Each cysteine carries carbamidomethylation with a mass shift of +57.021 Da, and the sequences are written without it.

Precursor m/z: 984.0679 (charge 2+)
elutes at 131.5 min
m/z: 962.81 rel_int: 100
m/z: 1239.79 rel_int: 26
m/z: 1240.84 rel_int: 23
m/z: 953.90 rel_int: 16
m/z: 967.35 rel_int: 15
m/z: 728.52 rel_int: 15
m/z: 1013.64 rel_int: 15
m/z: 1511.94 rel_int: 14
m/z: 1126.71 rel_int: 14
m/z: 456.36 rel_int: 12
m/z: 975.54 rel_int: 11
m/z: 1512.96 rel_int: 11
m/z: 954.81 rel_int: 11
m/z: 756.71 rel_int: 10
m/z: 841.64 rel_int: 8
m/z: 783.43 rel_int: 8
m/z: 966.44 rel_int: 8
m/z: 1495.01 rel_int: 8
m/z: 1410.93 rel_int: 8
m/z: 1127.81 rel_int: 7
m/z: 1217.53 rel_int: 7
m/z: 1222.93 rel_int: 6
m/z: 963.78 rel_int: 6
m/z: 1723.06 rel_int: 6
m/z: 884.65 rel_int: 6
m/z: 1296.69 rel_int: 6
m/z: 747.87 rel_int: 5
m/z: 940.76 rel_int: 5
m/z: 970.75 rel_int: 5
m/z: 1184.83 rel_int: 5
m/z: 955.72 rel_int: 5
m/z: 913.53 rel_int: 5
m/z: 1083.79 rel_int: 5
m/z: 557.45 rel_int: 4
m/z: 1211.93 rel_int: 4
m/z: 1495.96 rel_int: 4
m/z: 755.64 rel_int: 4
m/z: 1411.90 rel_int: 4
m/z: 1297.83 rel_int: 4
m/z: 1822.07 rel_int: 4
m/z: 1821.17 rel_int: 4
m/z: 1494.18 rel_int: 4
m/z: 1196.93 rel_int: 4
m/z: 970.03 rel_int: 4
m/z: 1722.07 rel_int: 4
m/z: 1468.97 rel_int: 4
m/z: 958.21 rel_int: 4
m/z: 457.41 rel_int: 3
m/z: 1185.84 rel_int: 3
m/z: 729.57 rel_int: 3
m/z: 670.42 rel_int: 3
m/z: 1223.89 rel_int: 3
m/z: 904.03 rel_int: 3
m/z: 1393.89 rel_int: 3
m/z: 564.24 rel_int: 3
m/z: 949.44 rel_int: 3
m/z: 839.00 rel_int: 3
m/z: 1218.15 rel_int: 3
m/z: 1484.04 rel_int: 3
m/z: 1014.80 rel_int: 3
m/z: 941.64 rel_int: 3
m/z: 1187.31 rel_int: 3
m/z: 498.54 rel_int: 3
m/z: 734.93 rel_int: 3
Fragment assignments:
456.36,y4
457.41,y4+i
557.45,y5
670.42,b6
728.52,y7
729.57,y7+i
755.64,a7
756.71,b14(2+)
783.43,b7
841.64,y8
884.65,b8
1013.64,b9
1014.80,b9+i
1083.79,y10
1126.71,b10
1127.81,b10+i
1184.83,y11
1185.84,y11+i
1239.79,b11
1240.84,b11+i
1296.69,b12
1393.89,b13-NH3
1410.93,b13
1411.90,b13+i
1495.01,b14-NH3
1495.96,b14-NH3+i
1511.94,b14
1512.96,b14+i
1722.07,b16
1821.17,b17
1822.07,b17+i
Likeliest peptide: [Carbamyl]-VRVANSITELIGNTPIVK - uncertain, 60%
Measured neutral mass: 1966.121 Da

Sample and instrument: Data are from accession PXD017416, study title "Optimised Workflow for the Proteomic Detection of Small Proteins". Species: Bacillus subtilis subsp. subtilis str. 168. The sample: strain: 168 trp+; material: cells; extract: Lys-C digest; method: LTQ Orbitrap Elite, CID. Fragmented by CID. Low-resolution MS/MS; allow 0.5 m/z on fragment masses.